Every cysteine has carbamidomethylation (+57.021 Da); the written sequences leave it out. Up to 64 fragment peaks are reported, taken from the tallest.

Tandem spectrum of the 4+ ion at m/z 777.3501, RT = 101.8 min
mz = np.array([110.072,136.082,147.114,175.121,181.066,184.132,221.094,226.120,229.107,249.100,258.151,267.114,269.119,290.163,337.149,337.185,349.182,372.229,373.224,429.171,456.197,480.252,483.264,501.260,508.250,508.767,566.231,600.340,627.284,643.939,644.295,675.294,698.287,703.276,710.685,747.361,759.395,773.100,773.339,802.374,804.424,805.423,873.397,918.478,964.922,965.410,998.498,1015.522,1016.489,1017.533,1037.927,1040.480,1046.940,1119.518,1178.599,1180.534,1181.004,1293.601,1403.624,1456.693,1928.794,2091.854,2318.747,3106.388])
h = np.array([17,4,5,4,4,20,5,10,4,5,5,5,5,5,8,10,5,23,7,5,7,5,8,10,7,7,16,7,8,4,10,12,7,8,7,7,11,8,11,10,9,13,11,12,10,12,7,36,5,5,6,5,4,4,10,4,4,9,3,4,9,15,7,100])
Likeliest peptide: DNQAHHVAHQSSSGHGYDYPNGFVEPQK
P(correct): 99%
Modified residues: none; Calculated mass: 3105.3714 Da; Precursor error: -0.0 ppm; Cleavages seen: 14 of 27; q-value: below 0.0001; Measured neutral mass: 3105.371 Da; Residues whose order the peaks leave open: D1-A4, H6-V7, H9-G16, G22-F23, P26-Q27
Peak annotations: 110.07 = immonium H, 147.11 = y1, 372.23 = y3, 429.17 = b4, 483.26 = y4-H2O, 501.26 = y4, 566.23 = b5, 600.34 = y5, 773.10 = parent-NH3++++, 802.37 = b7, 804.42 = y7, 873.40 = b8, 918.48 = y8, 964.92 = b18++, 998.50 = y9-NH3, 1015.52 = y9, 1037.93 = b19-NH3++, 1178.60 = y10, 1293.60 = y11, 1456.69 = y12, 1928.79 = b18, 2091.85 = b19, 3106.39 = parent

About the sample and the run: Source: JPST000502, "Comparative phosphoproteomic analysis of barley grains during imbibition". Experimental condition: organism: Hordeum vulgare; strain: Golden Promise; material: embryo; extract: phosphopeptide enrichment (HAMMOC, titania). The digesting enzyme was trypsin. Instrument | TripleTOF 5600.